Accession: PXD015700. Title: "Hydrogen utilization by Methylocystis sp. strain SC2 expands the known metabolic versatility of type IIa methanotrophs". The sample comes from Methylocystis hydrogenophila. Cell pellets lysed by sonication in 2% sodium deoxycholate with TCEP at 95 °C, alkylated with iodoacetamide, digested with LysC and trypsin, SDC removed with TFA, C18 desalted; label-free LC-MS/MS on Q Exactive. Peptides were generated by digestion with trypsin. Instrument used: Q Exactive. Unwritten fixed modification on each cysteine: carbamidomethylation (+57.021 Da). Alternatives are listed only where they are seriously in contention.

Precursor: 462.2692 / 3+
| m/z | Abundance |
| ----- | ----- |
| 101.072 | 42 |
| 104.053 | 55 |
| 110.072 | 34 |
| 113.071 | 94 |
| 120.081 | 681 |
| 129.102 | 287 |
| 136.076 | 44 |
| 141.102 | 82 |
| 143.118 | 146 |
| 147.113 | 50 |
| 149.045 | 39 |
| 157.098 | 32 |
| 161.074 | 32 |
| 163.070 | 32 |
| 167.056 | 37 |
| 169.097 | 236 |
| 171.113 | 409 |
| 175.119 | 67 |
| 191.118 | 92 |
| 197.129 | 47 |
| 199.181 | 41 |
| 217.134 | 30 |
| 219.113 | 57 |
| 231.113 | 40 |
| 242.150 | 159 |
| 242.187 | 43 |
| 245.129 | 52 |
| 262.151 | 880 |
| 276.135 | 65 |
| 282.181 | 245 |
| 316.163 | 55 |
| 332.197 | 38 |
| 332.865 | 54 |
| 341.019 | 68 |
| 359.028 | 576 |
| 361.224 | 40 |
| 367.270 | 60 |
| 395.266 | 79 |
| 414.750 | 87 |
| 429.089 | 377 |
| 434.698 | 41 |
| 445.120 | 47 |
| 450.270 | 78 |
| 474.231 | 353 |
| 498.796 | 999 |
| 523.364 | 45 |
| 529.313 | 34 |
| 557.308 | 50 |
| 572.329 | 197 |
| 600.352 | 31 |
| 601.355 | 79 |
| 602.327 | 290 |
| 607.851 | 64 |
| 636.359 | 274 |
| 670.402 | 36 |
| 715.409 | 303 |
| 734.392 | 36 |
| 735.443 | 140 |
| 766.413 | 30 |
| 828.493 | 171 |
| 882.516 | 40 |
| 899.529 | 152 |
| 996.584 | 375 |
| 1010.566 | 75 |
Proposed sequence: LGAFPALLKPDSR (confidence 0.99)
Chemical formula: C64H105N17O17 | Matched intensity: 71% | Bonds covered: 11 of 12 | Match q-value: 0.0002 | Source protein: CTP synthase (pyrG, A0A3G8M7P9)
Matched peaks: imm F at 120.081; internal PA-CO at 141.102; a2 at 143.118; internal PA at 169.097; b2 at 171.113; y1 at 175.119; internal AF-CO at 191.118; internal FP-CO at 217.134; internal AF at 219.113; b3 at 242.150; internal LK at 242.187; internal FP at 245.129; y2 at 262.151; internal GAF at 276.135; internal PAL at 282.181; internal PALL at 395.266; y7++ at 414.750; y8++ at 450.270; y4 at 474.231; y9++ at 498.796; internal PALLK at 523.364; a6 at 529.313; b6 at 557.308; y10++ at 572.329; y5 at 602.327; y11++ at 607.851; y12++ at 636.359; y6 at 715.409; y7 at 828.493; y8 at 899.529; y9 at 996.584